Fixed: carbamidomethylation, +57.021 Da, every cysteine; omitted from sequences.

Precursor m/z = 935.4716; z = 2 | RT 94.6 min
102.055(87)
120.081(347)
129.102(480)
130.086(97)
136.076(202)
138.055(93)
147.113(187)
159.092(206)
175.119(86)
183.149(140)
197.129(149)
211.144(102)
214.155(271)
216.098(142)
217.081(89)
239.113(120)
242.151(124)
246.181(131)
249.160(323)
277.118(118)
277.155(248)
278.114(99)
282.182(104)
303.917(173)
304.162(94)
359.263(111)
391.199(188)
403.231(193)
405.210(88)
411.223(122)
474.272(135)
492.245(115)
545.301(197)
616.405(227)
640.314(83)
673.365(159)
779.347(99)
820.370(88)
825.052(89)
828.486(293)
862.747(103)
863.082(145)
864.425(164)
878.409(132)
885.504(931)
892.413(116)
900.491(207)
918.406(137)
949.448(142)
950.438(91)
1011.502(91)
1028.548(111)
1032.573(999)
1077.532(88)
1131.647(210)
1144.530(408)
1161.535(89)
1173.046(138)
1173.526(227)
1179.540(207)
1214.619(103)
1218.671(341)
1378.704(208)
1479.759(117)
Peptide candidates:
- LYNTCSVFGPDGSLLVK (prob. 99%)
Modified residues: only the fixed ones
Chemical formula: C84H132N20O26S
Calculated monoisotopic mass: 1868.9342 Da
Error: -3.0 ppm
Share of listed intensity explained: 51%
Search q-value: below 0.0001
Protein: Omega-amidase NIT2 (Nit2, Q9JHW2)
Location: 93-109
Protein's organism: Mus musculus
Residues the ladder does not order: L1-Y2, P10-D11, G12-L14
Fragment matches:
120.081: immonium F
129.102: y1-H2O
130.086: y1-NH3
136.076: immonium Y
147.113: y1
216.098: internal NT
246.181: y2
249.160: a2
277.155: b2
278.114: internal YN
359.263: y3
391.199: b3
492.245: b4
616.405: y6
820.370: b7-H2O
828.486: y8
885.504: y9
1032.573: y10
1131.647: y11
1218.671: y12
1378.704: y13
1479.759: y14

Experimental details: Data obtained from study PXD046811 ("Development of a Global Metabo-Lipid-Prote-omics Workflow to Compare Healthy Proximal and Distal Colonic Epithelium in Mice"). Sample organism: Mus musculus. Sample conditions: genotype: wild type; health: healthy. Protein cleavage by trypsin. Spectra were acquired by HCD fragmentation; the instrument was Q Exactive HF-X.